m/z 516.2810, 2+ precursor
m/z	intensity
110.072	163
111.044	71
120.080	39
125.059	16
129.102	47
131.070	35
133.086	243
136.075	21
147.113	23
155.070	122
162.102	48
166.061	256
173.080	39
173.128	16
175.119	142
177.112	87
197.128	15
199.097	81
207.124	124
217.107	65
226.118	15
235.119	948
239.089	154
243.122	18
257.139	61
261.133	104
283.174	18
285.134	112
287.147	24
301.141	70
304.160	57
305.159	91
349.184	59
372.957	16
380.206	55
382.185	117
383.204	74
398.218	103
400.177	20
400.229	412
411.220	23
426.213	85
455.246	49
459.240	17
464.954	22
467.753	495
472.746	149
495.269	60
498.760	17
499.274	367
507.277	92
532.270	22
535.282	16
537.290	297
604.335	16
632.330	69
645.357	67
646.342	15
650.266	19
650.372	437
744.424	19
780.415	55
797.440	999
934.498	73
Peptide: PHFLHPQR
Confidence in the match: 0.99
Other contenders: none close
Modifications: none; Chemical formula: C48H70N16O10; Monoisotopic mass: 1030.5461 Da; Precursor mass error: +1.3 ppm; Share of listed intensity explained: 65%; Backbone bonds with an ion: 6 of 7; Source protein: Protein mab-21-like 4 (MAB21L4, Q08AI8); Protein positions: 338-345; Species: Homo sapiens
Fragment ions: Imm-H at 110.072, Imm-F at 120.080, y1 at 175.119, a2 at 207.124, b2-H2O at 217.107, int PQ at 226.118, b2 at 235.119, int HF-CO at 257.139, int HF at 285.134, b3 at 382.185, y3-NH3 at 383.204, int HFL at 398.218, y3 at 400.229, y7-NH3++ at 459.240, y7++ at 467.753, b4 at 495.269, precursor-H2O++ at 507.277, y4 at 537.290, a5 at 604.335, b5 at 632.330, y5 at 650.372, y6-NH3 at 780.415, y6 at 797.440, y7 at 934.498

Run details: Sample organism: Homo sapiens. The spectra were recorded with HCD fragmentation.